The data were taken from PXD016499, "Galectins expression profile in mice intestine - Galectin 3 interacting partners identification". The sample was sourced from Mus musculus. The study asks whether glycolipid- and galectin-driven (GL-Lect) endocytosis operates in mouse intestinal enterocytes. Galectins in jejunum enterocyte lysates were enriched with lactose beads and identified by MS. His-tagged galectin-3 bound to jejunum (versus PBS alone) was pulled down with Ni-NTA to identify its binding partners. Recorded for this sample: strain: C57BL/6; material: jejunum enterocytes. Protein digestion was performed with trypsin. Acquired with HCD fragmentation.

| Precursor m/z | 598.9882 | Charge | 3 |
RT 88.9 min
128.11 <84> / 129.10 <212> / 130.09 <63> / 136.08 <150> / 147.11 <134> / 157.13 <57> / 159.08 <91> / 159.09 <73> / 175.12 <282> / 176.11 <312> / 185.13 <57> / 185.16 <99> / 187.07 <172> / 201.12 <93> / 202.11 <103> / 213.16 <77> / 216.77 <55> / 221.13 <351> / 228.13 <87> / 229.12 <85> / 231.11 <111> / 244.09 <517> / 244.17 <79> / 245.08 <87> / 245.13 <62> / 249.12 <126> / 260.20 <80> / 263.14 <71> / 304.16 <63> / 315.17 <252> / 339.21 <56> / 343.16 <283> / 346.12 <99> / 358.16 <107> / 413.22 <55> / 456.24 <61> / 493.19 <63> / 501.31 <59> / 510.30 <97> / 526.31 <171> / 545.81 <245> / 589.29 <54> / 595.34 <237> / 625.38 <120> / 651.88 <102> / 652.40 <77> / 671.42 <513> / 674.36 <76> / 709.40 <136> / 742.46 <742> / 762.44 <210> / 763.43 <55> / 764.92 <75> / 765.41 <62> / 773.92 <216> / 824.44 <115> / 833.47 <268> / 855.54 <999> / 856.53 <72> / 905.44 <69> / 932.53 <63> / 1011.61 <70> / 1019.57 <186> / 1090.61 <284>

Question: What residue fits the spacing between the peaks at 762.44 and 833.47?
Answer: Observed 71.03, residue mass 71.04, matched to alanine (A).

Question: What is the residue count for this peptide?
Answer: 16 residues long.

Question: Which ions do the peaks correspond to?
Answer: y1+ (175.12), a2+ (221.13), b2-H2O+ (231.11), b2+ (249.12), int(TED) (346.12), int(EDL) (358.16), y3+ (413.22), b4+ (493.19), y9++ (510.30), y4+ (526.31), y10++ (545.81), y11++ (595.34), y5+ (625.38), y12++ (651.88), y13++ (709.40), y6+ (762.44), y14-H2O++ (764.92), y14-NH3++ (765.41), y14++ (773.92), y15++ (824.44), y7+ (833.47), y8+ (932.53), y9+ (1019.57), y10+ (1090.61)

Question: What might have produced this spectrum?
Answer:
1. FTEDLVASVAHVLTHR (99%)

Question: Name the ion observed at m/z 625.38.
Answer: That peak, m/z 625.38, is y5+: the last 5 residues (VLTHR), charge 1+.

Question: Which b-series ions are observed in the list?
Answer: b2 and b4.